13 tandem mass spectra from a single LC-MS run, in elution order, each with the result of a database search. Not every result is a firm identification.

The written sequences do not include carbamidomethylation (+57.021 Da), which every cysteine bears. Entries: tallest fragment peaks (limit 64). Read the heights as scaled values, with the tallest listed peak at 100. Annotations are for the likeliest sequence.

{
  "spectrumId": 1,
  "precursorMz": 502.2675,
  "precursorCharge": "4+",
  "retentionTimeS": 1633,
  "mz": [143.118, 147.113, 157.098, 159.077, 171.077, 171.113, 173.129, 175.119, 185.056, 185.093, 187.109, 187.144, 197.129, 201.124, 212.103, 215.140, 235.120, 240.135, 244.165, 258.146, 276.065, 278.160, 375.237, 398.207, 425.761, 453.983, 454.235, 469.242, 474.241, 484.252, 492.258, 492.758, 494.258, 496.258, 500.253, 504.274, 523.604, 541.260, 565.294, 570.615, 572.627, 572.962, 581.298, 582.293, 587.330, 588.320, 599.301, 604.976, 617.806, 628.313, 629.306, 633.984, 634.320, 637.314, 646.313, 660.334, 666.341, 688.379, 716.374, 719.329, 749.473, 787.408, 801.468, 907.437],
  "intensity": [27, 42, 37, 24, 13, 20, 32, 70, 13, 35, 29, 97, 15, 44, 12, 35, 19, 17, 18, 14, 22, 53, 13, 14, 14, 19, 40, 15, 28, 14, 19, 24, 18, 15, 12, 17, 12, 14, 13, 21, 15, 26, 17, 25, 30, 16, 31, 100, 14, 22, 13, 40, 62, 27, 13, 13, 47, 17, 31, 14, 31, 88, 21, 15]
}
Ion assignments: nothing assigned
Sequences that fit: no peptide assigned
Precursor neutral mass: 2005.041 Da

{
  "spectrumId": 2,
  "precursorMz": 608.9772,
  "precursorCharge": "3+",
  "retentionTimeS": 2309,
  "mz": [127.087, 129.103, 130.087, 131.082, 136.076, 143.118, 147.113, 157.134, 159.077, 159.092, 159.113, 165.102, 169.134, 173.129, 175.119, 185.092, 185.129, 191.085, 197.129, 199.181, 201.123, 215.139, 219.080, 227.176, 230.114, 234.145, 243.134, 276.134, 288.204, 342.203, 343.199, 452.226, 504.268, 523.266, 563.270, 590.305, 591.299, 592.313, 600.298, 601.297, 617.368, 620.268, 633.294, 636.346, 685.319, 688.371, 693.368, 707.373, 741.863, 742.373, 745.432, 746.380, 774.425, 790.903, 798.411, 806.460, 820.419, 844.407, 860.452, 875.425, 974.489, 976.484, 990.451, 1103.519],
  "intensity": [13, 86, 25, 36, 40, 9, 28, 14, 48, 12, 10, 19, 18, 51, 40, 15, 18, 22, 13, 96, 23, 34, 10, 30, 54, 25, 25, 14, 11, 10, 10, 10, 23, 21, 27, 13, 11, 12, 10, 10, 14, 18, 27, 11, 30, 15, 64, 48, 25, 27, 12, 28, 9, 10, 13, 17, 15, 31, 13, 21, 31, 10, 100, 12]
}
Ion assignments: y1+ +K (147.113), y2+ +S (234.145), y12++ (685.319), y13++ +L (741.863), y14++ +L (798.411), b2+ +SA (159.077), b3+ +A (230.114), b4+ +L (343.199), y1-H2O+ (129.103), y1-NH3+ (130.087), y11-NH3++ (620.268), a2+ (131.082)
Sequences that fit: {"SAALLLQN[Deamidated]DHNADVQSK": "30%", "SAALLLQNDHN[Deamidated]ADVQSK": "20%", "SAALLLQ[Deamidated]NDHNADVQSK": "15%", "SAALLLQNDHNADVQ[Deamidated]SK": "15%"}
Precursor neutral mass: 1823.910 Da

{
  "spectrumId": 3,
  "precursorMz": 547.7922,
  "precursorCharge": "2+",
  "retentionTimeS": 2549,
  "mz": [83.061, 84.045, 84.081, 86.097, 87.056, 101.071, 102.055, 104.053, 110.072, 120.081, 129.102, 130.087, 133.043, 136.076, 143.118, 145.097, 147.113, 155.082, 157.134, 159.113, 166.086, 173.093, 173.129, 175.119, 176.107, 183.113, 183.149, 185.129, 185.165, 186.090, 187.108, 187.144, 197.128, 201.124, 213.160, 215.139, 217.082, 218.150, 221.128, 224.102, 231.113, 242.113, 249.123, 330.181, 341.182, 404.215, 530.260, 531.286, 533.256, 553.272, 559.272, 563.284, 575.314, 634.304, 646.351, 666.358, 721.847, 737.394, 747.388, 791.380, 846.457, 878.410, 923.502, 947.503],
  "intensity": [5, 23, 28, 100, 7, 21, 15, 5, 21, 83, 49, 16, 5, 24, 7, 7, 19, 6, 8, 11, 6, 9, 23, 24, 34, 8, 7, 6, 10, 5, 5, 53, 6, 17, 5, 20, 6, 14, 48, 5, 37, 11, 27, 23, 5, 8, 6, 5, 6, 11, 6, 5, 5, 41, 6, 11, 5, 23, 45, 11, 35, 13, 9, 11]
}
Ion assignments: y1+ +K (147.113), y2+ +A (218.150), y4+ +S[Formyl]A (404.215), y5+ +E (533.256), y6+ +T (634.304), y7+ +L (747.388), y8+ +V (846.457), y9+ +T (947.503), b2+ +FT (249.123), y1-H2O+ (129.102), y1-NH3+ (130.087), y2-NH3+ (201.124), b2-H2O+ (231.113), b3-H2O+ (330.181), a2+ (221.128), internal VL-CO (185.165), internal LT-CO (187.144), internal LT-H2O (197.128), internal VL (213.160), internal LT (215.139), immonium E-H2O (84.045), immonium K-NH3 (84.081), immonium L/I (86.097), immonium E (102.055), immonium F (120.081)
Sequences that fit: {"FTVLTES[Formyl]AAK": "90%"}
Molecular formula: C49H79N11O17
Precursor neutral mass: 1093.570 Da

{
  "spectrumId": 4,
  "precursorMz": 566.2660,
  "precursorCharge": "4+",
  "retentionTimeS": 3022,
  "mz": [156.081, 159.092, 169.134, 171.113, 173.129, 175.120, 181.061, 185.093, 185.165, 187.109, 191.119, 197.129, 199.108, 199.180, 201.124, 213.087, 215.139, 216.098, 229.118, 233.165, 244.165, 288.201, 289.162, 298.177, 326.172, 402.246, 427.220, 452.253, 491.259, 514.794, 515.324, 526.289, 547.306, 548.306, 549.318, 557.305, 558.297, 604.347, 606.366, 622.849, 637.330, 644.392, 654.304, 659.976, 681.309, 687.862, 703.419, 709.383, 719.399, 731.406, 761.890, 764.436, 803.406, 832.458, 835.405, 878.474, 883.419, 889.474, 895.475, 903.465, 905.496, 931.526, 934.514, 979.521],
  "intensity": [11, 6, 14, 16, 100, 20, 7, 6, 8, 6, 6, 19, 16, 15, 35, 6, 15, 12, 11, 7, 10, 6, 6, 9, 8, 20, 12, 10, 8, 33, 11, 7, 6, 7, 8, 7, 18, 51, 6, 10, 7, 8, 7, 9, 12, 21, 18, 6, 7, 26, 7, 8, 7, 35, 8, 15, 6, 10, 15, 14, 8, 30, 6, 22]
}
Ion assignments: y1+ +R (175.120), y2+ +N (289.162), y3+ +L (402.246), y6+ +SEI (731.406), y7+ +F (878.474), y8+ +T (979.521), y12++ (761.890), y13++ +M[Oxidation] (835.405), b2+ +SL (201.124), y13-CH4SO++ (803.406), a2+ (173.129)
Sequences that fit: {"SLETCM[Oxidation]YDHKTFSEILNR isolated at M+2": "99%"}
Molecular formula: C96H150N26O33S2
Precursor neutral mass: 2261.035 Da (M+2 peak)

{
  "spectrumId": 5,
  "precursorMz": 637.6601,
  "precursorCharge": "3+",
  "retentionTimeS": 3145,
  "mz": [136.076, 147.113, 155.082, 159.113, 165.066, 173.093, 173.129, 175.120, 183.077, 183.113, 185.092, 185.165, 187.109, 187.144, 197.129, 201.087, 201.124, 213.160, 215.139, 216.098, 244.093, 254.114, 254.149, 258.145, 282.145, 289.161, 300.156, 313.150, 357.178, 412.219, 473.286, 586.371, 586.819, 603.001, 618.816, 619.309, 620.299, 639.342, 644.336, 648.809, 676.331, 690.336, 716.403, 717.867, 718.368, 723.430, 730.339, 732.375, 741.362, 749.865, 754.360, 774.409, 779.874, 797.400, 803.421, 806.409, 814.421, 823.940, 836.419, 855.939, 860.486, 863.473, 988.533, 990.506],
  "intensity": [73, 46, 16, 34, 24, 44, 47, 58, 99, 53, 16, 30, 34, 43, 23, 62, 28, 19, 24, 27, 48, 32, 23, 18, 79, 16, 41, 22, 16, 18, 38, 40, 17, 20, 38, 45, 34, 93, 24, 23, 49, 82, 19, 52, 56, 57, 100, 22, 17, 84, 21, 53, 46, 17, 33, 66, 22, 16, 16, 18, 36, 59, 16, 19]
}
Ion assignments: y1+ +R (175.120), y2+ +N (289.161), y4+ +AL (473.286), y5+ +L (586.371), y6+ +H (723.430), y7+ +H (860.486), y8+ +Q (988.533), y10++ +TM[Oxidation] (618.816), y11++ +D (676.331), y12++ +F (749.865), y13++ +L (806.409), y14++ +V (855.939), b2+ +[Acetyl]-AS (201.087), b3+ +V (300.156), y10-CH4SO++ (586.819), y11-CH4SO++ (644.336), y12-CH4SO++ (717.867), y12-NH3++ (741.362), y13-CH4SO++ (774.409), y13-H2O++ (797.400), y14-CH4SO++ (823.940), b2-H2O+ (183.077), b3-H2O+ (282.145), a2+ (173.093), y12-CH4SO++ isotope (718.368)
Sequences that fit: {"[Acetyl]-ASVLFDTM[Oxidation]QHHLALNR": "85%"}
Molecular formula: C83H131N25O25S
Precursor neutral mass: 1909.958 Da

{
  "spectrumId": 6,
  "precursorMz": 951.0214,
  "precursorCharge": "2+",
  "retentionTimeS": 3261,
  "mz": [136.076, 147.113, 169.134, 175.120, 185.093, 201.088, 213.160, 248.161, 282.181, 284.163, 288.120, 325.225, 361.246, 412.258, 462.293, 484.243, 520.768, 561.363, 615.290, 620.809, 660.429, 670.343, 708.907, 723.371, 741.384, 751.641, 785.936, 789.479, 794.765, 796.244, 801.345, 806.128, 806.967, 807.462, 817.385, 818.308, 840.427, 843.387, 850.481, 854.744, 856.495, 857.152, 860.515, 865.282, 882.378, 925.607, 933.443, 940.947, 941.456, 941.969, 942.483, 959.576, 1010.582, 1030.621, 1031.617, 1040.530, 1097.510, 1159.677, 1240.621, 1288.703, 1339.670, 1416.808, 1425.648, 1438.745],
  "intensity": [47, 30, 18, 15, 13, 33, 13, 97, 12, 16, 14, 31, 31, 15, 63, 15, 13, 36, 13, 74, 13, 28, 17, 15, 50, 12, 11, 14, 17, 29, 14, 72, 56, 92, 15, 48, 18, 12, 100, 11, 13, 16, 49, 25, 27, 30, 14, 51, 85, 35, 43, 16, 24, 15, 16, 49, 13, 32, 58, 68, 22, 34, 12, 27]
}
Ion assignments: y1+ +K (147.113), y2+ +T (248.161), y3+ +I (361.246), y4+ +T (462.293), y5+ +V (561.363), y6+ +V (660.429), y7+ +E (789.479), y8+ +A (860.515), y9+ +V (959.576), y10+ +A (1030.621), y11+ +E (1159.677), y12+ +E (1288.703), y13+ +K (1416.808), y13++ (708.907), y15++ +PV (806.967), y16++ +S (850.481), b2+ +AE (201.088), b3+ +S (288.120), b5+ +PV (484.243), b7+ +KE (741.384), b9+ +EA (941.456), b10+ +V (1040.530), b10++ (520.768), b12+ +AE (1240.621), b12++ (620.809), b13+ +V (1339.670), b13++ (670.343), b14+ +V (1438.745), b7-H2O+ (723.371), internal SP (185.093), internal SPV (284.163), internal PVK (325.225), internal SPVK (412.258), y15++ isotope (807.462), y10+ isotope (1031.617)
Sequences that fit: {"AESPVKEEAVAEVVTITK isolated at M+1": "99%"}
Molecular formula: C83H142N20O30
Precursor neutral mass: 1900.028 Da (M+1 peak)

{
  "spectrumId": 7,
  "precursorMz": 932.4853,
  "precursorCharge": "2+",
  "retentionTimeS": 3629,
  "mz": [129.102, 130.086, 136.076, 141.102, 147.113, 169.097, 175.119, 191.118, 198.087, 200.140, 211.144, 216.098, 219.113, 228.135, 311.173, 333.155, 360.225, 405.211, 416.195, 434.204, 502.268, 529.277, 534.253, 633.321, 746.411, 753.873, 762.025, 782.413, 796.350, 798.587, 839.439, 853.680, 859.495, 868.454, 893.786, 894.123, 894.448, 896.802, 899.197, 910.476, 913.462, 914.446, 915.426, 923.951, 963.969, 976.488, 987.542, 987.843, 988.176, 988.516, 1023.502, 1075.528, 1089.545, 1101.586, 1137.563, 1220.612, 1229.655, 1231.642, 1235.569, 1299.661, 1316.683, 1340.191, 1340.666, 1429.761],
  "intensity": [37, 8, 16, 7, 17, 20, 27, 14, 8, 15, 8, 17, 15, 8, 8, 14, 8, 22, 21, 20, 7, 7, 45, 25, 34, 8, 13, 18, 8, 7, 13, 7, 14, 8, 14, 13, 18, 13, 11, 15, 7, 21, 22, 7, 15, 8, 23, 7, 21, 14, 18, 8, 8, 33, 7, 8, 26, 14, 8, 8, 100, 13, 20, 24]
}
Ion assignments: y1+ +R (175.119), y3+ +TE (405.211), y4+ +E (534.253), y5+ +V (633.321), y6+ +L (746.411), y7+ +I (859.495), y8+ +Q (987.542), y9+ +N (1101.586), y10+ +Q (1229.655), y11+ +S (1316.683), y12+ +L (1429.761), b2+ +AF (219.113), b3+ +N (333.155), b4+ +T (434.204), y11-NH3+ (1299.661), b4-H2O+ (416.195), b5-H2O+ (529.277), a2+ (191.118), internal NT-H2O (198.087), internal NT (216.098)
Sequences that fit: {"AFNTLSQNQILVETER isolated at M+1": "99%"}
Molecular formula: C80H131N23O28
Precursor neutral mass: 1862.956 Da (M+1 peak)

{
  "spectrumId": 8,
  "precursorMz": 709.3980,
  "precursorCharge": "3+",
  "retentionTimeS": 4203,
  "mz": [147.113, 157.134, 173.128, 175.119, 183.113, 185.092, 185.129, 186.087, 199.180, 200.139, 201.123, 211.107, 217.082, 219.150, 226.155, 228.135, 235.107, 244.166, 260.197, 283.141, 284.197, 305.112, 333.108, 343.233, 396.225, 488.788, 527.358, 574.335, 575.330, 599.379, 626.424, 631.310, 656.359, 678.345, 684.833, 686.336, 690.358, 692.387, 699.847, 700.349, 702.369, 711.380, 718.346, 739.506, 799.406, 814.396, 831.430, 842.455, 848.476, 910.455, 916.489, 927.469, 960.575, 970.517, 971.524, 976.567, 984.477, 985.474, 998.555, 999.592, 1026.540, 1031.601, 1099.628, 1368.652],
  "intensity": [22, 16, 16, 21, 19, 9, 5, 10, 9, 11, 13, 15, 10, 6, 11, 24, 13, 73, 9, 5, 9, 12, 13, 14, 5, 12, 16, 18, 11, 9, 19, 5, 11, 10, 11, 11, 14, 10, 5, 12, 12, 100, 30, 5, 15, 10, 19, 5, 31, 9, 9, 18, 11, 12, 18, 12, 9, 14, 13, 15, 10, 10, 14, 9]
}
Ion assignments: y1+ +K (147.113), y2+ +P (244.166), y3+ +V (343.233), y5+ +AL (527.358), y6+ +V (626.424), y7+ +L (739.506), y11+ (1099.628), b2+ +LN (228.135), b7+ (799.406), b8+ +Q (927.469), b9+ +V (1026.540), y2-H2O+ (226.155), b2-NH3+ (211.107), b13-H2O+ (1368.652), b13-H2O++ (684.833), a2+ (200.139), internal LVA (284.197)
Sequences that fit: {"LNSLAHYQVTDGSLVALVPK isolated at M+1": "99%"}
Molecular formula: C96H157N25O29
Precursor neutral mass: 2125.172 Da (M+1 peak)

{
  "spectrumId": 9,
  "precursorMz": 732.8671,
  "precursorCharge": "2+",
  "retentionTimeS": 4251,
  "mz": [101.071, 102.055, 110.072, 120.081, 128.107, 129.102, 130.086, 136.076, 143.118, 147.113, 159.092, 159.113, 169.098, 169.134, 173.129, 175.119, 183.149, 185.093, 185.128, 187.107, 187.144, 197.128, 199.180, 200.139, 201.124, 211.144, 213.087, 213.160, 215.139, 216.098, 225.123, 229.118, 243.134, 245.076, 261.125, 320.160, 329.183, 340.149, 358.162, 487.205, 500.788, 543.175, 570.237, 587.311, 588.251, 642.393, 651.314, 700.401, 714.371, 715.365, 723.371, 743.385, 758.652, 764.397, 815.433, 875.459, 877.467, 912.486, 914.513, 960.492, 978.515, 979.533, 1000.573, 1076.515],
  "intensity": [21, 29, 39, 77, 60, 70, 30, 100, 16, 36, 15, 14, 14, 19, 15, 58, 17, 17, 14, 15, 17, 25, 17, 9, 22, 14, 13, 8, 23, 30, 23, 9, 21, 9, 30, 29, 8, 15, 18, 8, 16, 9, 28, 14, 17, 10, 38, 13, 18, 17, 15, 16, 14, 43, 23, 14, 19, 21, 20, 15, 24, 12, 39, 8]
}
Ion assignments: y1+ +R (175.119), y5+ (651.314), y6+ +I (764.397), b2+ +[Acetyl]-LS (243.134), b3+ +D (358.162), b4+ +E (487.205), b5+ +T (588.251), y5-CH4SO+ (587.311), y6-CH4SO+ (700.401), b2-H2O+ (225.123), b3-H2O+ (340.149), b5-H2O+ (570.237), a1+ (128.107), a2+ (215.139), immonium E (102.055)
Sequences that fit: {"[Acetyl]-LSDETLIDIM[Oxidation]TR": "85%"}
Molecular formula: C61H105N15O24S
Precursor neutral mass: 1463.720 Da

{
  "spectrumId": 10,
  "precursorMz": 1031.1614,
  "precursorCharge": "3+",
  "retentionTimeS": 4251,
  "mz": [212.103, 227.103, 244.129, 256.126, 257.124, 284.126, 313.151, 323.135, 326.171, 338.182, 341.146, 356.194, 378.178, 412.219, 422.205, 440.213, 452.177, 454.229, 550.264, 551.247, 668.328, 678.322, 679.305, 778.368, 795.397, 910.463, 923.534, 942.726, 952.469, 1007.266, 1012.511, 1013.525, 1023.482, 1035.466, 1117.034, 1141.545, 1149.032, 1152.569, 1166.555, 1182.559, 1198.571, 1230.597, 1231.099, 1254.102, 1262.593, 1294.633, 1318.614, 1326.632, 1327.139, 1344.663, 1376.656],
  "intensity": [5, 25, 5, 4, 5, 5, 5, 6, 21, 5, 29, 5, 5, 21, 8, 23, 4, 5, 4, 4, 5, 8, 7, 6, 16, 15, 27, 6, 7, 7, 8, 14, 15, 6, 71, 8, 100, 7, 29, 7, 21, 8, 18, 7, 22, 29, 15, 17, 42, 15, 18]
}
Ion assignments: y19++ (1149.032), y20++ +V (1198.571), y21++ +Q (1262.593), y22++ +Q (1326.632), b3+ +GGP (212.103), b4+ +E (341.146), b5+ +V (440.213), b8+ +QQV (795.397), y19-CH4SO++ (1117.034), y21-CH4SO++ (1230.597), y22-CH4SO++ (1294.633), b4-H2O+ (323.135), b5-H2O+ (422.205), b6-H2O+ (550.264), b6-NH3+ (551.247), b7-H2O+ (678.322), b8-NH3+ (778.368), a4+ (313.151), a5+ (412.219), internal GPE (284.126), internal PEV (326.171), internal VQQ (356.194), internal PEVQ (454.229), y21-CH4SO++ isotope (1231.099), y22++ isotope (1327.139)
Sequences that fit: {"GGPEVQQVPAGERPLWFICSGM[Oxidation]GTQW[Dioxidation]R": "20%", "GGPEVQQVPAGERPLW[Dioxidation]FICSGM[Oxidation]GTQWR": "15%"}
Precursor neutral mass: 3090.462 Da

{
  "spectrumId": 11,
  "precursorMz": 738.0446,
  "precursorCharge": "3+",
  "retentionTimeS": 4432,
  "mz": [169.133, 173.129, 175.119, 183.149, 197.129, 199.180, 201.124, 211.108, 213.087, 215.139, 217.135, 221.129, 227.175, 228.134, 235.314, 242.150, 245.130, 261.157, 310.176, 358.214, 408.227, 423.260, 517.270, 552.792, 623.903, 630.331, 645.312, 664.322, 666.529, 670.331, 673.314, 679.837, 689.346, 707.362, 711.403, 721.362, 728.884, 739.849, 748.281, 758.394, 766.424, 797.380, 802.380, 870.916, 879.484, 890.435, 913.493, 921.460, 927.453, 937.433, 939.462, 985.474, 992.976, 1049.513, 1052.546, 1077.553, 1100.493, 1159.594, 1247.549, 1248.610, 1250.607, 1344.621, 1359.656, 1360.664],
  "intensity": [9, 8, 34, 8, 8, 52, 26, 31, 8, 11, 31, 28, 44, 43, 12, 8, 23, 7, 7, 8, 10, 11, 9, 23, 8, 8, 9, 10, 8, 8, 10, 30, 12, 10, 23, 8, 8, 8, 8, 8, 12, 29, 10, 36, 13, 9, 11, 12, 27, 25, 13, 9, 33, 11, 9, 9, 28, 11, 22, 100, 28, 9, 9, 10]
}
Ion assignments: y2+ +NK (261.157), y3+ +F (408.227), y12++ (689.346), y14++ +TD (797.380), y15++ +F (870.916), y16++ +L (927.453), y17++ +M (992.976), y18++ +I (1049.513), b2+ +II (227.175), b3+ +M (358.214), y12-H2O+ (1359.656), y12-NH3+ (1360.664), b12-NH3++ (673.314), a2+ (199.180)
Sequences that fit: {"IIMLFTDGGEERAQEIFNK isolated at M+1": "90%"}
Molecular formula: C98H155N25O31S
Precursor neutral mass: 2211.112 Da (M+1 peak)

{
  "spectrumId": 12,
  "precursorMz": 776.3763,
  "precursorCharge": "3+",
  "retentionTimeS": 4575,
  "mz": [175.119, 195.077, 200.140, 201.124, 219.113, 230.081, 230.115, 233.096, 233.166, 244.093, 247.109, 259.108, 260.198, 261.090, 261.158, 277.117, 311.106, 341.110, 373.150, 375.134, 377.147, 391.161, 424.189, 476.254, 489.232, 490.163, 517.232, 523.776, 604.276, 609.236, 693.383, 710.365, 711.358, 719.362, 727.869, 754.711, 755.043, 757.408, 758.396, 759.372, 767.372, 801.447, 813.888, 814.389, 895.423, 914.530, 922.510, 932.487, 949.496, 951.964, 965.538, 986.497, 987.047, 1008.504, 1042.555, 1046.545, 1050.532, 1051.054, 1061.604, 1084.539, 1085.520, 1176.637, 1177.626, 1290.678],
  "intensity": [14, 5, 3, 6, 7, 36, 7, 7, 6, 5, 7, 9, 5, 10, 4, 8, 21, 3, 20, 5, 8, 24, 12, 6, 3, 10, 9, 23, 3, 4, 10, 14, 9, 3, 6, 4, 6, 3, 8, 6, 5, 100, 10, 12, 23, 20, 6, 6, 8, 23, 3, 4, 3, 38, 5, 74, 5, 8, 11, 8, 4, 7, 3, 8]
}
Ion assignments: y1+ +R (175.119), y5+ (710.365), y11++ (727.869), y13++ +GD (813.888), y14++ +Y (895.423), y15++ +L (951.964), y16++ +L (1008.504), b2+ +YM[Oxidation] (311.106), b3+ +L (424.189), b2-CH4SO+ (247.109), precursor-CH4SO+++ (754.711), precursor-CH4SO+++ isotope (755.043), y13++ isotope (814.389)
Sequences that fit: {"YM[Oxidation]LLYGDRVDSWTPFYQR isolated at M+1": "90%"}
Molecular formula: C108H152N26O30S
Precursor neutral mass: 2326.107 Da (M+1 peak)

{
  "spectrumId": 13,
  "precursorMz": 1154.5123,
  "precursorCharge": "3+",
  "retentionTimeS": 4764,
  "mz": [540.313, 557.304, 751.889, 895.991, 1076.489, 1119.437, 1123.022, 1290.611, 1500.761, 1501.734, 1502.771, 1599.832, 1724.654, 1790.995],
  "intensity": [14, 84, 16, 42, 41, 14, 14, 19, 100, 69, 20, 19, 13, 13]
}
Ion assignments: y5+ (557.304), y10+ (1076.489), y12+ +TI (1290.611), y14+ +PI (1500.761), y15+ +V (1599.832)
Sequences that fit: {"FCAGGSYVGEDCPQWM[Oxidation]VPITISTSEDPNQAK isolated at M+1": "55%"}
Precursor neutral mass: 3460.515 Da (M+1 peak)

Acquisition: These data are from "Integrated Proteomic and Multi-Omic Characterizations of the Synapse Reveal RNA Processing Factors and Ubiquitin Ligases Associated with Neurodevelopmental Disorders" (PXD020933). The study covers Homo sapiens and Mus musculus. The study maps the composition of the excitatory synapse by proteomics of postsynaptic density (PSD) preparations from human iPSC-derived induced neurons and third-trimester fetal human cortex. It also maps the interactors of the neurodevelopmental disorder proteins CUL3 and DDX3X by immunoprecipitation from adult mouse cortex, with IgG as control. The sample: strain: hiPSC-derived induced neurons; material: induced neurons; time: 3 weeks; extract: postsynaptic density fraction. Enzymatic digestion was performed using trypsin. Peptides were fragmented with HCD and the spectra were recorded on Q Exactive.